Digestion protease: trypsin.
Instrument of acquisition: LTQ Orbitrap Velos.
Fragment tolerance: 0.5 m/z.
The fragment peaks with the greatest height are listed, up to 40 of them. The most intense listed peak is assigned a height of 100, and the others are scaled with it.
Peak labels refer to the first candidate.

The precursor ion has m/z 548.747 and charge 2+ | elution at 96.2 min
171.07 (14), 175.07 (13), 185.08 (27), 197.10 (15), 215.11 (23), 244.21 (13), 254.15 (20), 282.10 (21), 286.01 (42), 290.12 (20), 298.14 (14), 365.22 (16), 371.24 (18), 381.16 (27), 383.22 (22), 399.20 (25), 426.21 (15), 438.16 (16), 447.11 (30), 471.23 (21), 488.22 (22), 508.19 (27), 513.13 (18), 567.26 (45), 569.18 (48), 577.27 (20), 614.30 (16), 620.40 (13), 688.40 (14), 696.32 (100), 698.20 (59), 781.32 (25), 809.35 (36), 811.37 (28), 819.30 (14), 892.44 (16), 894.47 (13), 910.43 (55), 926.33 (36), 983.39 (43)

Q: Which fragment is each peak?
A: y3+ = 438.16, y4+ = 569.18, y5+ = 698.20, y6+ = 811.37, y7+ = 926.33, y8+ = 983.39, b2+ = 171.07, b3+ = 286.01, b4+ = 399.20, b7+ = 819.30, b4-H2O+ = 381.16, a4+ = 371.24

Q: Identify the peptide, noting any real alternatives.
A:
  IGDLEMC[+57.0215]MK (prob. 99%)

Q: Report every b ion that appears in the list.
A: b2, b3, b4 and b7.

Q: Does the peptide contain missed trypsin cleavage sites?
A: It has none.

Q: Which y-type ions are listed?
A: y3, y4, y5, y6, y7 and y8.